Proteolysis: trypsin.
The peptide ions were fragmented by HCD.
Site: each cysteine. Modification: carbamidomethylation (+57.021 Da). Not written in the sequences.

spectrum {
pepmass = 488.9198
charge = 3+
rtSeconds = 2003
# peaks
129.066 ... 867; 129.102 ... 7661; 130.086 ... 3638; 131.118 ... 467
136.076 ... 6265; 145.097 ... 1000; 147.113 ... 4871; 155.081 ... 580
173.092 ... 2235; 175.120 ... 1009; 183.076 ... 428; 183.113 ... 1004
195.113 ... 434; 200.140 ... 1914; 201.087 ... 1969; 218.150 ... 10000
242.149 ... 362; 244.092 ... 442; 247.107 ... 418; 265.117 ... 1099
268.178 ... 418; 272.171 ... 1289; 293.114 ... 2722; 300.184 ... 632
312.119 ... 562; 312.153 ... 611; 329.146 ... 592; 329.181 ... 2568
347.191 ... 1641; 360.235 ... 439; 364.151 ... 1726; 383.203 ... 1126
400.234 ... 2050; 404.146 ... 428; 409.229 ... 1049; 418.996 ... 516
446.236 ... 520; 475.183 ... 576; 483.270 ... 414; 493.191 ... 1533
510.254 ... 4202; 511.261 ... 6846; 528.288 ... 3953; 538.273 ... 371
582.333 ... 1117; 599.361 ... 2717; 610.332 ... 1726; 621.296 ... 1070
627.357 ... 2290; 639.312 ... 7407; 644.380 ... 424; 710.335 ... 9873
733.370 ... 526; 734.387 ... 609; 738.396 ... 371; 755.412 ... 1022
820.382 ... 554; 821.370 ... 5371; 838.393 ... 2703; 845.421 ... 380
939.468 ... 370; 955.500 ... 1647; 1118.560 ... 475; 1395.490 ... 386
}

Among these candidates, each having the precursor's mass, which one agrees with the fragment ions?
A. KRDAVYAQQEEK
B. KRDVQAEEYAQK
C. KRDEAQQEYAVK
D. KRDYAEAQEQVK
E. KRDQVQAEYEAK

(E)
In terms of matched b and y ions, the counts are 2 for A, 4 for B, 2 for C, 2 for D and 12 for E.

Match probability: 99%
Ion assignments:
y1-H2O+	129.102
y1-NH3+	130.086
immonium Y	136.076
y1+	147.113
int AE-CO	173.092
int AE-H2O	183.076
y2-H2O+	200.140
int AE	201.087
y2+	218.150
int DQ	244.092
int EY-CO	265.117
b2-NH3+	268.178
int EY	293.114
int QAE	329.146
y3-H2O+	329.181
y3+	347.191
int AEY	364.151
b3-NH3+	383.203
b3+	400.234
int AEYE	493.191
y4+	510.254
b4-NH3+	511.261
b4+	528.288
a5+	599.361
b5-NH3+	610.332
b5+	627.357
y6+	710.335
b6-NH3+	738.396
b6+	755.412
y7-H2O+	820.382
y7-NH3+	821.370
y7+	838.393
b8+	955.500
b9+	1118.560